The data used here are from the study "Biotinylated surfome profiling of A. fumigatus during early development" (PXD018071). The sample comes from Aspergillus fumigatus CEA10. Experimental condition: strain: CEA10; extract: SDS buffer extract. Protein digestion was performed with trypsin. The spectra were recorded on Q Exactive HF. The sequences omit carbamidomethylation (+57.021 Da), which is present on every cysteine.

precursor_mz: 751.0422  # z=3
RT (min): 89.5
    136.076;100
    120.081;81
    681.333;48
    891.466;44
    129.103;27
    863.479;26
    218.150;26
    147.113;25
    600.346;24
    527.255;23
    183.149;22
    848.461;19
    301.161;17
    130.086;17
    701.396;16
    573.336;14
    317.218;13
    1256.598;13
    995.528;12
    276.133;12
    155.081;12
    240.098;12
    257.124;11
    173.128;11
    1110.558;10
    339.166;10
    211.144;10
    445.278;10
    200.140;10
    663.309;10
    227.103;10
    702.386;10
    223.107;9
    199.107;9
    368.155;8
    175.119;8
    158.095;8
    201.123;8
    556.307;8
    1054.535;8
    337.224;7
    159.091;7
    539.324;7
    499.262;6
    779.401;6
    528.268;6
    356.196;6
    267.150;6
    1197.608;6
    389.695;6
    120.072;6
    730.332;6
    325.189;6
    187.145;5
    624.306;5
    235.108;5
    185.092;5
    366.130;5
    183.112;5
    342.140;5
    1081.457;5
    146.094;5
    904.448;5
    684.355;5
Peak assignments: immonium Y at 136.076, immonium F at 120.081, b7 at 681.333, b9 at 891.466, y1-H2O at 129.103, a9 at 863.479, y2 at 218.150, y1 at 147.113, b5 at 527.255, int(PL-CO) at 183.149, y7 at 848.461, b3 at 301.161, y1-NH3 at 130.086, y6 at 701.396, y5 at 573.336, y3 at 317.218, b12 at 1256.598, y8 at 995.528, int(FQ) at 276.133, int(PG) at 155.081, int(QQ) at 257.124, y9 at 1110.558, int(PL) at 211.144, y4 at 445.278, y2-H2O at 200.140, int(PE) at 227.103, int(PE-CO) at 199.107, y2-NH3 at 201.123, y5-NH3 at 556.307, b10 at 1054.535, a5 at 499.262, int(QQV) at 356.196, y10 at 1197.608, b8^2 at 389.695, b6 at 624.306, int(YSD) at 366.130
Putative peptide: GSRPEPGPLYSDFFQQQVAK, probability 0.99
Elemental formula: C102H151N27O31; Error: -1.0 ppm; Explained intensity: 77%; Bond coverage: 16 of 19; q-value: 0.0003; Protein: Phosphoenolpyruvate carboxykinase (ATP) (KXV57_008174, A0A229XXV6); Position in protein: 12-31; Residues the ladder does not order: G1-R3, P4-E5